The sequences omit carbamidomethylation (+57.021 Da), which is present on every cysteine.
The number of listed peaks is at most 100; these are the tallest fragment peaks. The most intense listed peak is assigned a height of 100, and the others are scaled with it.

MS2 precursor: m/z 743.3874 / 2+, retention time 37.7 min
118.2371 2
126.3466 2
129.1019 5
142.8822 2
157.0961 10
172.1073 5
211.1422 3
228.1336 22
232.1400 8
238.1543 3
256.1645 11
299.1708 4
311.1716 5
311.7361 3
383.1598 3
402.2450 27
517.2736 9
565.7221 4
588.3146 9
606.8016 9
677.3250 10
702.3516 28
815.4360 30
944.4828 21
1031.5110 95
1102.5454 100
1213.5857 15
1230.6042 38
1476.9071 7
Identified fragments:
129.1019  a2
157.0961  b2
228.1336  internal VQ
232.1400  y2
238.1543  b3-H2O
256.1645  b3
299.1708  internal VQA
402.2450  y4
517.2736  y5
588.3146  y6
606.8016  y12-H2O^2+
702.3516  y7
815.4360  y8
944.4828  y9
1031.5110  y10
1102.5454  y11
1213.5857  y12-NH3
1230.6042  y12
Best hit: GVVQASEINADGIGR, 99%
PTMs: none
Cleavages seen: 11 of 14
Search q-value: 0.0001
Source protein: Alkyl hydroperoxide reductase C (ahpC, P0A0B5)
Residues: 131-145
Taxon: Staphylococcus aureus
Observed mass: 1484.760 Da
Residues the ladder does not order: G1-V2, G12-I13, G14-R15

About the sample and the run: Sample: Staphylococcus aureus. The study asks how Staphylococcus aureus maintains population fitness in stationary phase after growth with excess glucose, proposing that acetate-induced protein damage triggers ClpXP-dependent cell death by degrading antioxidant capacity. Proteomes of a clpP mutant and wild type were compared in stationary phase, with three biological replicates per group. Digestion protease: trypsin. Note that the instrument was Orbitrap Fusion Lumos.